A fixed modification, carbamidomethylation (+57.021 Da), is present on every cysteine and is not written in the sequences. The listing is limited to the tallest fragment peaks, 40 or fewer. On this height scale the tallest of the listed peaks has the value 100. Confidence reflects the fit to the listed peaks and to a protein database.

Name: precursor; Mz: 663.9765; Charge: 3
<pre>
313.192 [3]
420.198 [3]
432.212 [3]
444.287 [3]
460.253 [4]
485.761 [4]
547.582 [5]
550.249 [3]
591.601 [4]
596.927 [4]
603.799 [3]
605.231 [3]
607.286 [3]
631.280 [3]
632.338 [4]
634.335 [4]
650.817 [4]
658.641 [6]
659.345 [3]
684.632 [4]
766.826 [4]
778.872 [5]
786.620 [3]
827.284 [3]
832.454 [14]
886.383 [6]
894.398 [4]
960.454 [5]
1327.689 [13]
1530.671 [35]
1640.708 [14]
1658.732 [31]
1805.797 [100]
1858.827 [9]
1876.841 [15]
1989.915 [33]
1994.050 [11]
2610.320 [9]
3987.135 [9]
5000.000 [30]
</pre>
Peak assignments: 632.34 [y5], 832.45 [y7 +SL], 650.82 [y11(2+)], 1530.67 [y13 +DD], 1658.73 [y14 +Q], 1805.80 [y15 +F], 1876.84 [y16 +A], 460.25 [b4], 1640.71 [y14-18], 894.40 [y15-18(2+)], 1858.83 [y16-18], 1989.92 [precursor]
Top hit: LAFQDDDSEHSLSLQER [99%]
Modified residues: none
Elemental formula: C83H128N24O33
Calculated mass: 1988.9076 Da
Precursor mass error: +0.1 ppm
Bond coverage: 7 of 16
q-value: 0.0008
Observed mass: 1988.908 Da
Order not shown by the fragments: D7-H10, S11-L12, S13-R17

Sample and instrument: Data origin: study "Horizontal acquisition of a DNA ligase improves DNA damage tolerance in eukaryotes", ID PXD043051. organism=Adineta vaga. Experimental condition: material: whole animal soluble protein extract. Digestion of the proteins employed trypsin. The mass spectrometer used for acquisition was timsTOF Pro.